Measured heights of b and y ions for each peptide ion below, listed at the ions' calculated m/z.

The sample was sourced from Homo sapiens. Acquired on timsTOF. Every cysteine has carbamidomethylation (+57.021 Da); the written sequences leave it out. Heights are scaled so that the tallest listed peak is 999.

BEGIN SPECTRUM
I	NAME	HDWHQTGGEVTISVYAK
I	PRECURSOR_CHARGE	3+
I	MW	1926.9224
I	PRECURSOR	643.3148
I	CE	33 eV
        #        mz         I       ion
        1    253.09       412        b2
        2    284.16       164     y5 2+
        3    352.65       339     b5 2+
        4    381.21       409        y3
        5    403.17       241     b6 2+
        6    431.68       374     b7 2+
        7    439.17       437        b3
        8    440.76       220     y8 2+
        9    460.19       409     b8 2+
       10    480.28       360        y4
       11    524.72       629     b9 2+
       12    567.31       999        y5
       13    574.25       314    b10 2+
       14    576.23       437        b4
       15    624.77       447    b11 2+
       16    676.86       259    y13 2+
       17    680.40       678        y6
       18    681.32       224    b12 2+
       19    704.29       185        b5
       20    724.83       217    b13 2+
       21    745.39       349    y14 2+
       22    774.37       115    b14 2+
       23    781.45       370        y7
       24    805.34       161        b6
       25    838.43       259    y15 2+
       26    862.36       374        b7
       27    880.51       251        y8
       28    895.94       213    y16 2+
       29    919.38       210        b8
       30   1009.56        31        y9
       31   1048.42       220        b9
       32   1066.58       178       y10
       33   1123.60        94       y11
       34   1224.65       182       y12
END SPECTRUM

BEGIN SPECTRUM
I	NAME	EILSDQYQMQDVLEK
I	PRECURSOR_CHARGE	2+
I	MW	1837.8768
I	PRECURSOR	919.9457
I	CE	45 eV
        #        mz         I       ion
        1    356.22       737        b3
        2    389.24       281        y3
        3    443.25       553        b4
        4    558.28       999        b5
        5    603.33       679        y5
        6    731.39       786        y6
        7    849.40       572        b7
        8    862.43       417        y7
        9    990.49       446        y8
       10   1153.56       572        y9
       11   1236.56       659       b10
       12   1396.64       766       y11
END SPECTRUM

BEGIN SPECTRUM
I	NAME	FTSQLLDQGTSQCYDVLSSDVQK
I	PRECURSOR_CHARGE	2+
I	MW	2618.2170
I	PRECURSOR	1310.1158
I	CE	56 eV
        #        mz         I       ion
        1    464.21       363        b4
        2    489.27       185        y4
        3    576.30       383        y5
        4    577.30       732        b5
        5    663.33       999        y6
        6    776.41       459        y7
        7    805.41       349        b7
        8    933.47       356        b8
        9    990.51       595        y9
       10   1091.54       349       b10
       11   1313.60        68       y11
       12   1686.76       246       y15
END SPECTRUM

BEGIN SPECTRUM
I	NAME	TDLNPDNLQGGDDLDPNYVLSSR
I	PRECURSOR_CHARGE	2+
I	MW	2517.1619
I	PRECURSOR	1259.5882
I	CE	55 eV
        #        mz         I       ion
        1    349.18       739        y3
        2    462.27       437        y4
        3    561.34       999        y5
        4    770.33       603        b7
        5    883.42       635        b8
        6    935.49       531        y8
END SPECTRUM

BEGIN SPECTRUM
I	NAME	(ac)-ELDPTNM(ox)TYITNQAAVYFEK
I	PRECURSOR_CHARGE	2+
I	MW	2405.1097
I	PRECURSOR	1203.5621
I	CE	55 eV
        #        mz         I       ion
        1    423.22       535        y3
        2    586.29       999        y4
        3    685.36       666        y5
        4    756.39       523        y6
        5    827.43       654        y7
        6    955.49       761        y8
        7   1069.53       595        y9
        8   1170.58       523       y10
        9   1283.66       595       y11
END SPECTRUM

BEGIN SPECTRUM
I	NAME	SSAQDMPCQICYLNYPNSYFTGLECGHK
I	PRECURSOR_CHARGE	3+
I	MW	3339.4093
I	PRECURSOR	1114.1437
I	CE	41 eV
        #        mz         I       ion
        1    372.18       213     y6 2+
        2    374.17       287        b4
        3    489.19       426        b5
        4    620.23       601        b6
        5    630.27       204        y5
        6    649.80       398    y11 2+
        7    717.29       347        b7
        8    755.34       999    y13 2+
        9    800.37       296        y7
       10    836.87       213    y14 2+
       11    901.42       199        y8
       12    950.44       402    y16 2+
       13   1118.46        88       b10
       14   1168.53       472    y19 2+
       15   1278.49       370       b11
       16   1361.10       342    y22 2+
       17   1484.13       338    y24 2+
       18   1509.68       500       y13
       19   1668.68        51       b14
END SPECTRUM